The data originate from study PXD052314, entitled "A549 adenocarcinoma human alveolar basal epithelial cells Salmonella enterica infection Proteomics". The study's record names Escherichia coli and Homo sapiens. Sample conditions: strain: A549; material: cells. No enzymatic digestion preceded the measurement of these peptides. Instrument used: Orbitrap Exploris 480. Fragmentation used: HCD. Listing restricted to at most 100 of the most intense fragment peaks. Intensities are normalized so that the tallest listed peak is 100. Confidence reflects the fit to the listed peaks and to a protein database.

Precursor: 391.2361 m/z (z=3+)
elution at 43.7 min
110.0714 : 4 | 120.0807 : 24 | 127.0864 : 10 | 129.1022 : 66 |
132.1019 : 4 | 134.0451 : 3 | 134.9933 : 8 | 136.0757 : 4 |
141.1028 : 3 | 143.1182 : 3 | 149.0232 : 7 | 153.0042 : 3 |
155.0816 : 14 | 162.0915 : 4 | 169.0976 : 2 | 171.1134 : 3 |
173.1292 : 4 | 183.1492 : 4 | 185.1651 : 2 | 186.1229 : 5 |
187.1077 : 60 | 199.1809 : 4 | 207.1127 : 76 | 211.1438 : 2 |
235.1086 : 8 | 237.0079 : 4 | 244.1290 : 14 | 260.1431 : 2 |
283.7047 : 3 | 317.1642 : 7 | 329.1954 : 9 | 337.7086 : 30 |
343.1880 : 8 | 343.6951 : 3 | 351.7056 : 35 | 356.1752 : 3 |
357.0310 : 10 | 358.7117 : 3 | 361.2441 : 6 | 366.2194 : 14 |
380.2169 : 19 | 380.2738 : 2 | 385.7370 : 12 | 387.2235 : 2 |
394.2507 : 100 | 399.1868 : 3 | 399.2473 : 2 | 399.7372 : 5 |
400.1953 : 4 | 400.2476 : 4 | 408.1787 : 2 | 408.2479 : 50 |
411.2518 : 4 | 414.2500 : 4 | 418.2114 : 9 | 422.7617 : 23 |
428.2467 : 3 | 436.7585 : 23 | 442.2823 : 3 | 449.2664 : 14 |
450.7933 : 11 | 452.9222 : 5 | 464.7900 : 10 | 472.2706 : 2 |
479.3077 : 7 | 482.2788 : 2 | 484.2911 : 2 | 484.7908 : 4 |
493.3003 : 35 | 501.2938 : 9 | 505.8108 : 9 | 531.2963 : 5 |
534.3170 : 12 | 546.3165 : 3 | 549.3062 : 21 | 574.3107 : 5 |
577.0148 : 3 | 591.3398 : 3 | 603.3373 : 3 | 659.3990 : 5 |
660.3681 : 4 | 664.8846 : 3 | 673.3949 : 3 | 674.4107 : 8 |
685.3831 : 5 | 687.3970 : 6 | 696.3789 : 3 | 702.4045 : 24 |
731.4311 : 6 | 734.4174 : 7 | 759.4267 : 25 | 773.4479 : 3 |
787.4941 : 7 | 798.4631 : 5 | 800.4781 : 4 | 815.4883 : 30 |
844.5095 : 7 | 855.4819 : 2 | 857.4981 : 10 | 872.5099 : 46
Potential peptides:
1) KGFRNVIIGPA, probability 0.99
Mods: none | Mass error: -0.7 ppm | Share of listed intensity explained: 29% | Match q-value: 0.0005 | Protein match: Protein-glutamine gamma-glutamyltransferase 2 (TGM2, P21980) | Precursor neutral mass: 1170.686 Da | Residues whose order the peaks leave open: K1-G2, F3-N5, P10-A11
Ion assignments: 187.11: y2, 244.13: y3, 186.12: b2, 603.34: b5, 702.40: b6, 351.71: b6 2+, 815.49: b7, 408.25: b7 2+, 464.79: b8 2+, 493.30: b9 2+, 169.10: b2-NH3, 472.27: b4-NH3, 685.38: b6-NH3, 798.46: b7-NH3, 399.74: b7-NH3 2+, 484.29: b9-H2O 2+, 484.79: b9-NH3 2+, 674.41: a6, 787.49: a7, 120.08: immonium F